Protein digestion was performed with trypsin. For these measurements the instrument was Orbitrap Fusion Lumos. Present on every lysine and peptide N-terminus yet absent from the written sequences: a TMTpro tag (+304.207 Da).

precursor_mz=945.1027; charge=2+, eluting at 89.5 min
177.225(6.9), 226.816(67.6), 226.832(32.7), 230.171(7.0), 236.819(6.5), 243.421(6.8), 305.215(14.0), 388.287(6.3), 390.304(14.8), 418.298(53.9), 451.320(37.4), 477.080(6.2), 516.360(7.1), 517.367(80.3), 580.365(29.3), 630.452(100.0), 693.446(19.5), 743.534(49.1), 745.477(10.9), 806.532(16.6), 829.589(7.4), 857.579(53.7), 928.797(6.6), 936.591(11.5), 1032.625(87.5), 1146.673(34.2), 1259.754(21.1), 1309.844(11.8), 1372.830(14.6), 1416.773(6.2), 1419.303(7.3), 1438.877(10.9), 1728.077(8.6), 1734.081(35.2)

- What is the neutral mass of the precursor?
  1888.191 Da, obtained as 2 × (m/z − 1.00728).

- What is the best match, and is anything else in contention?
    LVLINPELLEK | firm, 99%

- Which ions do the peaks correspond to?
  * 451.32 = y1+
* 580.37 = y2+
* 693.45 = y3+
* 806.53 = y4+
* 1032.63 = y6+
* 1146.67 = y7+
* 1259.75 = y8+
* 1372.83 = y9+
* 418.30 = b1+
* 517.37 = b2+
* 630.45 = b3+
* 743.53 = b4+
* 857.58 = b5+
* 1309.84 = b9+
* 1438.88 = b10+
* 390.30 = a1+
* 829.59 = a5+
* 936.59 = precursor-NH3++
* 305.22 = intact tag

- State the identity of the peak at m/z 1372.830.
  The ion y9+ gives the peak at m/z 1372.830; it corresponds to the last 9 residues (LINPELLEK), charge 1+.

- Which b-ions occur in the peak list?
  b1, b2, b3, b4, b5, b9 and b10.

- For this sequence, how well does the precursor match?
  Theory gives m/z 945.1020; the error is then +0.7 ppm.

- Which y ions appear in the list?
  y1, y2, y3, y4, y6, y7, y8 and y9.